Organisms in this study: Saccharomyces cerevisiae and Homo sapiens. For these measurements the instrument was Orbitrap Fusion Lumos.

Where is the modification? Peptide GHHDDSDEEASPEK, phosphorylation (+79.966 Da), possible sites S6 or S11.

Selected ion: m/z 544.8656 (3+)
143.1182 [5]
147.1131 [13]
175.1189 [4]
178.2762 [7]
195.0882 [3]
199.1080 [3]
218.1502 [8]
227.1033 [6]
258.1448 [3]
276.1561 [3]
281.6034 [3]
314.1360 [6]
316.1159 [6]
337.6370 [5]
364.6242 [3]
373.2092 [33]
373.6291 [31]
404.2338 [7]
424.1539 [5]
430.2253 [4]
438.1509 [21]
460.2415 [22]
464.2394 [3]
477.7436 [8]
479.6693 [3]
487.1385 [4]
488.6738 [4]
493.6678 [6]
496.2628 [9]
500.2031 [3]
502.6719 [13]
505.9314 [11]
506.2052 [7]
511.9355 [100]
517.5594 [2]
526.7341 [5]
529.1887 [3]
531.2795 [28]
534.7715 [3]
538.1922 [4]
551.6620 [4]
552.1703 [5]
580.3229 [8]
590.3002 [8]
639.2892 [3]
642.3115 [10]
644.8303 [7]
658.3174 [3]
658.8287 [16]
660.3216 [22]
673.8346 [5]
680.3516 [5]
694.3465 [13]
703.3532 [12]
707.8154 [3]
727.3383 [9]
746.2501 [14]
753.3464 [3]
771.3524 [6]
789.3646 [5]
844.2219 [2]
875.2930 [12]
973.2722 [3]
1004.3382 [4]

It is on S6, making the peptide GHHDDS[Phospho]DEEASPEK. S6 accounts for y4 at 460.2415, y5 at 531.2795 and y6 at 660.3216, which S11 cannot do.

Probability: 0.99
Identified fragments: y1 147.1131, y2 276.1561, y3 373.2092, y4 460.2415, y5 531.2795, y6 660.3216, y7 789.3646, b2 195.0882, b5++ 281.6034, b7 844.2219, b8 973.2722, b8++ 487.1385, b9++ 551.6620, y2-H2O 258.1448, y6-H2O 642.3115, y7-H2O 771.3524, b3-H2O 314.1360, b6-H3PO4++ 316.1159, b7-H3PO4 746.2501, b7-H3PO4++ 373.6291, b8-H3PO4 875.2930, b8-H3PO4++ 438.1509, b9-H3PO4 1004.3382, b9-H3PO4++ 502.6719, b10-H3PO4++ 538.1922, int(PE-CO) 199.1080, int(PE) 227.1033, b9++ isotope 552.1703